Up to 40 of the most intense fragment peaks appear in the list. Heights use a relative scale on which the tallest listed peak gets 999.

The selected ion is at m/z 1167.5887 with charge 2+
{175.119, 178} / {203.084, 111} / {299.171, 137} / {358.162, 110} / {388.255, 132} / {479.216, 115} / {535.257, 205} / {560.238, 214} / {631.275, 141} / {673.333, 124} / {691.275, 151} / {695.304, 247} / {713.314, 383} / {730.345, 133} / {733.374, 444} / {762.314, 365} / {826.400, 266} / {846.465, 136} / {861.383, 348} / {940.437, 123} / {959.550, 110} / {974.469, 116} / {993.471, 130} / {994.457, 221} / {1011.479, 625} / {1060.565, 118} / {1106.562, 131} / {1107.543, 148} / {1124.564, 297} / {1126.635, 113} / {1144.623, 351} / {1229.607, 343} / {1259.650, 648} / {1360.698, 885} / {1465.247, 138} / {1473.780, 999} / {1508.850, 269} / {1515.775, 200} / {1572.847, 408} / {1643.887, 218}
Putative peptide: AMLEDMAVLTN[Deamidated]GQLITEDAGLK, 99%
PTMs: deamidation on N11
Chemical formula: C99H168N24O36S2
Calculated monoisotopic mass: 2333.1495 Da
Intensity explained: 56%
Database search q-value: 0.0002
Residues the ladder does not order: A1-M2, L3-D5, G12-Q13, T16-D18, A19-K22
Matched peaks:
{175.119, 178} "unassigned" / {203.084, 111} "b2" / {299.171, 137} "internal GQL" / {358.162, 110} "internal LED" / {388.255, 132} "y4" / {479.216, 115} "unassigned" / {535.257, 205} "unassigned" / {560.238, 214} "b5" / {631.275, 141} "unassigned" / {673.333, 124} "unassigned" / {691.275, 151} "b6" / {695.304, 247} "unassigned" / {713.314, 383} "unassigned" / {730.345, 133} "unassigned" / {733.374, 444} "y7" / {762.314, 365} "b7" / {826.400, 266} "unassigned" / {846.465, 136} "y8" / {861.383, 348} "b8" / {940.437, 123} "unassigned" / {959.550, 110} "y9" / {974.469, 116} "b9" / {993.471, 130} "unassigned" / {994.457, 221} "unassigned" / {1011.479, 625} "unassigned" / {1060.565, 118} "unassigned" / {1106.562, 131} "unassigned" / {1107.543, 148} "unassigned" / {1124.564, 297} "unassigned" / {1126.635, 113} "unassigned" / {1144.623, 351} "y11" / {1229.607, 343} "unassigned" / {1259.650, 648} "y12" / {1360.698, 885} "y13" / {1465.247, 138} "unassigned" / {1473.780, 999} "y14" / {1508.850, 269} "unassigned" / {1515.775, 200} "unassigned" / {1572.847, 408} "y15" / {1643.887, 218} "y16"

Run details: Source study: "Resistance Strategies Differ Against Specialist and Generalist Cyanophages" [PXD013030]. Conditions of this sample: organism: Synechococcus; treatment: cyanophage infection. Proteins were proteolysed with trypsin. Instrument: Q Exactive; fragmentation: HCD.